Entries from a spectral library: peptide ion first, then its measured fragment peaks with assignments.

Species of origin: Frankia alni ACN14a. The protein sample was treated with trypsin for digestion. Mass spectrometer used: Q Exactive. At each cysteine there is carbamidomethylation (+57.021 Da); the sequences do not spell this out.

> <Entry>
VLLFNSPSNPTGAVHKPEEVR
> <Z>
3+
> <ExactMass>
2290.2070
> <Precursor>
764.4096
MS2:
175.119 / 14 "y1"
185.165 / 62 "a2"
213.160 / 100 "b2"
233.165 / 19 "LF-28 internal"
261.159 / 11 "LF internal"
262.118 / 10 "FN internal"
274.187 / 22 "y2"
281.222 / 7
299.135 / 8 "NSP internal"
326.244 / 31 "b3"
355.199 / 7 "KPE internal"
375.203 / 8 "LFN internal"
629.325 / 62 "y5"
660.358 / 36 "y12^2+"
717.381 / 13 "y13^2+"
731.400 / 8
757.420 / 20 "y6"
760.897 / 8 "y14^2+"
761.390 / 8
800.906 / 8 "y15-17^2+"
809.422 / 88 "y15^2+"
843.926 / 8 "y16-18^2+"
844.438 / 10
845.454 / 11
852.937 / 37 "y16^2+"
894.479 / 30 "y7"
900.959 / 7 "y17-18^2+"
901.449 / 20 "y17-17^2+"
909.960 / 42 "y17^2+"
919.498 / 13
974.979 / 14 "y18-17^2+"
983.495 / 34 "y18^2+"
993.542 / 12 "y8"
1031.530 / 6 "y19-17^2+"
1040.035 / 13 "y19^2+"
1040.536 / 18 "y19^2+ M+1"
1048.071 / 6
1121.608 / 12 "y10"
1129.579 / 7
1319.708 / 39 "y12"
Est. probability: 99%

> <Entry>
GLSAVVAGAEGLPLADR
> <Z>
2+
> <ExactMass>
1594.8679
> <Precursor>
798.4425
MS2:
120.081 / 16
129.102 / 20
143.118 / 17 "a2"
157.097 / 10
169.097 / 10
171.113 / 18 "b2"
175.119 / 52 "y1"
201.124 / 10 "LS internal"
240.134 / 36 "b3-18"
258.145 / 22 "b3"
297.156 / 16
311.171 / 47 "b4-18"
315.166 / 14
329.182 / 30 "b4"
342.129 / 11
369.176 / 9
400.263 / 15
410.240 / 16 "b5-18"
428.253 / 28 "b5"
435.272 / 10
441.213 / 9
496.268 / 27
499.285 / 11
554.297 / 14 "y5-17"
565.320 / 20
571.319 / 54 "y5"
583.327 / 30
583.827 / 42
627.318 / 14
636.360 / 11
741.429 / 45 "y7"
767.399 / 14
838.432 / 14
870.468 / 28 "y8"
941.506 / 22 "y9"
943.558 / 19
998.526 / 100 "y10"
1069.565 / 92 "y11"
1168.634 / 79 "y12"
1267.699 / 15 "y13"
Est. probability: 99%

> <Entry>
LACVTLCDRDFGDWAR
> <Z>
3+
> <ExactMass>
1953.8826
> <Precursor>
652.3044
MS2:
136.076 / 21
141.102 / 8
157.134 / 44 "a2"
159.092 / 9 "imm W"
175.119 / 39 "y1"
185.129 / 26 "b2"
187.108 / 7
201.123 / 22 "VT internal"
232.077 / 8 "AC internal"
232.111 / 38 "CV-28 internal"
249.123 / 14
254.150 / 15
260.107 / 11 "CV internal"
288.082 / 30
345.159 / 24 "b3"
432.236 / 51 "y3"
458.766 / 12
511.743 / 24 "y8^2+"
646.352 / 10
649.270 / 20 "y10^2+"
654.345 / 8
654.848 / 16
655.362 / 10
703.375 / 11
705.812 / 19 "y11^2+"
751.353 / 19 "y6"
756.338 / 100 "y12^2+"
805.873 / 65 "y13^2+"
816.461 / 10
852.533 / 26
877.381 / 8 "y14-17^2+"
885.889 / 79 "y14^2+"
911.407 / 11
912.412 / 15
916.531 / 22
917.531 / 25
921.408 / 44 "y15^2+"
1075.474 / 10
1080.436 / 12
1339.543 / 12
Est. probability: 99%

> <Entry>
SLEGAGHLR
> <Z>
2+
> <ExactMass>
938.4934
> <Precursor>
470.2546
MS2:
70.066 / 16
72.082 / 9
84.045 / 2 "imm E-18"
84.081 / 5
86.097 / 16 "imm L/I"
87.056 / 2
101.071 / 2
102.055 / 5 "imm E"
110.071 / 4 "imm H"
112.087 / 3 "imm R-17"
129.103 / 8
147.113 / 5
173.129 / 100 "a2"
175.119 / 18 "y1"
199.181 / 6
201.123 / 28 "b2"
213.087 / 5
226.155 / 11
227.102 / 3
227.175 / 3
241.645 / 2 "y4^2+"
243.135 / 2 "LE internal"
244.166 / 98
272.135 / 9
288.203 / 5 "y2"
305.675 / 6 "y6^2+"
357.247 / 3
361.191 / 21 "y7-18^2+"
370.197 / 3 "y7^2+"
404.226 / 2
475.260 / 2
482.285 / 10 "y4"
517.269 / 6
517.600 / 4
523.265 / 2
553.321 / 5 "y5"
610.342 / 31 "y6"
661.331 / 2
721.376 / 4 "y7-18"
739.385 / 33 "y7"
Est. probability: 99%